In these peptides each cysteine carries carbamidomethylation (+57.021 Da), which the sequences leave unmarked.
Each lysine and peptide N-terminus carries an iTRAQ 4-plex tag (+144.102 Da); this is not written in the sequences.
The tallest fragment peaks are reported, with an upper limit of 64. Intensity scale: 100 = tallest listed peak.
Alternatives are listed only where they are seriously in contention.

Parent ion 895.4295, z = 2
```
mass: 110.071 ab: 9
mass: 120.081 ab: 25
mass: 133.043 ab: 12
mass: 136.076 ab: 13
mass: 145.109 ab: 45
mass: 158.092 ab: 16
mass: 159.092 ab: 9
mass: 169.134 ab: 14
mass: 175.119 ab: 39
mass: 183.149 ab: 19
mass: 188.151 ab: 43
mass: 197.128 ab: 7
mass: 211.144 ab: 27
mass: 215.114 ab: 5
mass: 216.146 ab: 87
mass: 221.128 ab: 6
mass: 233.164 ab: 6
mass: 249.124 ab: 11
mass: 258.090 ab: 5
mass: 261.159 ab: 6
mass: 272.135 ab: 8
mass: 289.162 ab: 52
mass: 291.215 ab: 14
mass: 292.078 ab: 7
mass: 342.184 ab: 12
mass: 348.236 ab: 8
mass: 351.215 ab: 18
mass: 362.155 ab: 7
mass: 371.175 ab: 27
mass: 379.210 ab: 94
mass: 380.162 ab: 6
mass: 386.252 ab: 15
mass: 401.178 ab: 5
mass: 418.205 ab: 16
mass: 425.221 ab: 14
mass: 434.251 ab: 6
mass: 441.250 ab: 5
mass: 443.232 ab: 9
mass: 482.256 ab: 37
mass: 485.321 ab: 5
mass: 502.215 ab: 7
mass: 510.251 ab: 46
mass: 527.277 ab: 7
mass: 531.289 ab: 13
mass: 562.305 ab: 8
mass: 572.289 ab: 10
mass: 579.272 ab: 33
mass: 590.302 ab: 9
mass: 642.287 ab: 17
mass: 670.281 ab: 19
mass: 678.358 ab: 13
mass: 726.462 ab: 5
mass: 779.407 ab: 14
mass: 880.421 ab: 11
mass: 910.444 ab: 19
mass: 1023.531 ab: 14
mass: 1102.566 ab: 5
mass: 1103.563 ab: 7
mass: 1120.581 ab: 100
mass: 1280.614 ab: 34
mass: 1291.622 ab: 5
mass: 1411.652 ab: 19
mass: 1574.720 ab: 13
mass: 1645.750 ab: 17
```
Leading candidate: AYMCPLMTFIEGGR - 99%
Modified residues: only the fixed ones
Elemental formula: C76[13C]3H124N19[15N]O21S3
Calculated monoisotopic mass: 1788.8483 Da
Precursor mass error: -2.2 ppm
Share of listed intensity explained: 84%
Backbone bonds with an ion: 12 of 13
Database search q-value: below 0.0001
Protein: SEC24 homolog C, COPII coat complex component (Sec24c, G3X972)
Organism: Mus musculus
Order not shown by the fragments: none
Peak labels: 1120.581 [y10] | 379.210 [b2] | 216.146 [b1] | 289.162 [y3] | 510.251 [b3] | 145.109 [intact tag] | 188.151 [a1] | 175.119 [y1] | 482.256 [a3] | 1280.614 [y11] | 211.144 [internal PL] | 371.175 [internal CPL] | 120.081 [imm. F] | 670.281 [b4] | 910.444 [y8] | 183.149 [internal PL-CO] | 1411.652 [y12] | 351.215 [a2] | 642.287 [a4] | 418.205 [y4] | 158.092 [y1-NH3] | 779.407 [y7] | 1023.531 [y9] | 136.076 [imm. Y] | 1574.720 [y13] | 678.358 [y6] | 531.289 [y5] | 342.184 [internal PLM] | 133.043 [imm. C(cam)] | 249.124 [internal TF] | 880.421 [b6] | 443.232 [internal PLMT] | 590.302 [internal PLMTF] | 272.135 [y3-NH3] | 502.215 [internal MCPL] | 362.155 [internal MTF-H2O] | 292.078 [internal MC] | 1103.563 [y10-NH3] | 233.164 [internal FI-CO] | 261.159 [internal FI] | 380.162 [internal MTF] | 221.128 [internal TF-CO] | 401.178 [y4-NH3] | 215.114 [y2-NH3] | 258.090 [internal CP] | 1102.566 [y10-H2O]

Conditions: Sample source (organism): Mus musculus. Experimental condition: material: sperm; itraq mix: Cmtm4 knockout and wild type. Proteins were cut into peptides with trypsin. Note that the instrument was Q Exactive.